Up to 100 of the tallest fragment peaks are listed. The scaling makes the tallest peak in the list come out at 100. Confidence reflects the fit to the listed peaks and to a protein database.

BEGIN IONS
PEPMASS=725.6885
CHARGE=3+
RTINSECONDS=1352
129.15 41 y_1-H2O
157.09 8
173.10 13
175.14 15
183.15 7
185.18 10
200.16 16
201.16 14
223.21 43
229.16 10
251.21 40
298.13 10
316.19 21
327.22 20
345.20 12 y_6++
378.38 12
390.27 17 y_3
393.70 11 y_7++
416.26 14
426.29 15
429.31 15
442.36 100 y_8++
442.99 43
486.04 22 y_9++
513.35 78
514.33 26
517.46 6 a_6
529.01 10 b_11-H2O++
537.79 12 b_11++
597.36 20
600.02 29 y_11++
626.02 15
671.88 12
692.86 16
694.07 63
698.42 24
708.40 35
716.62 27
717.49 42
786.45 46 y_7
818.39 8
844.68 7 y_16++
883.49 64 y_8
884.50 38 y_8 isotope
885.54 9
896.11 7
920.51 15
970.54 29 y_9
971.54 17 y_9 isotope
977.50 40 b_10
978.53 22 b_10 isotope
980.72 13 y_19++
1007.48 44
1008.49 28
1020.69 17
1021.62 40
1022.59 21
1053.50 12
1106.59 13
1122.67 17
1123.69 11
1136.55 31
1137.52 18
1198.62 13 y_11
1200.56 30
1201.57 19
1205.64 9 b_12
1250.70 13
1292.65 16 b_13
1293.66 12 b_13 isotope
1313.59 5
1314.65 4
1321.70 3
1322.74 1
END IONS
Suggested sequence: SKGSQGTSPFPMSPPSPDSRK (0.90)
Share of listed intensity explained: 36%
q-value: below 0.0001
Protein: Liprin-beta-1 (Ppfibp1, Q8C8U0)

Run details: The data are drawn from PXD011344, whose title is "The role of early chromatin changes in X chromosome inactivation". Material from Mus musculus was analysed. Recorded for this sample: strain: TX1072 female embryonic stem cell line or derived clone; material: embryonic stem cell nuclear extract; extract: anti-FLAG immunoprecipitation, on-bead digest. Digestion of the proteins employed trypsin. Fragmentation by HCD; spectra measured on Orbitrap Fusion. MS2 resolution: low (0.5 m/z tolerance).